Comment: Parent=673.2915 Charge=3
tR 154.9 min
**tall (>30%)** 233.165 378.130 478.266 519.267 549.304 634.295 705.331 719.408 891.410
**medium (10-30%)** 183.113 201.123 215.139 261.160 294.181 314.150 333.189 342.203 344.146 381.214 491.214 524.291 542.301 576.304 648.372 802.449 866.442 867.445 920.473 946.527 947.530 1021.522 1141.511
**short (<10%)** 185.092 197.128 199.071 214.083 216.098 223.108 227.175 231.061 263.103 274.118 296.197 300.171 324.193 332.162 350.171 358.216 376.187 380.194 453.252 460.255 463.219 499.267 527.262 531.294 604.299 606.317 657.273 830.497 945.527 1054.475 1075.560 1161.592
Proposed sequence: ELSSEEMASYWADWASR (prob. 90%)
Modified residues: none | Chemical formula: C88H124N22O31S | Calculated mass: 2016.8524 Da | Precursor error: +0.2 ppm | Share of listed intensity explained: 25% | Bond coverage: 7 of 16 | Protein: Enolase 2 (eno2, Q8KG25) | Position in protein: 274-290 | Measured neutral mass: 2016.853 Da
Labelled peaks:
- y6, 705.331
- y7, 891.410
- y4, 519.267
- y5, 634.295
- a2, 215.139
- y3, 333.189
- y9, 1141.511
- y8, 1054.475
- b6-H2O, 657.273

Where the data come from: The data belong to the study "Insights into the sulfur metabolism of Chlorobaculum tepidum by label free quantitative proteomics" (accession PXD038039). The sample material stems from Chlorobaculum tepidum TLS. enzyme=trypsin. Peptide fragmentation: HCD.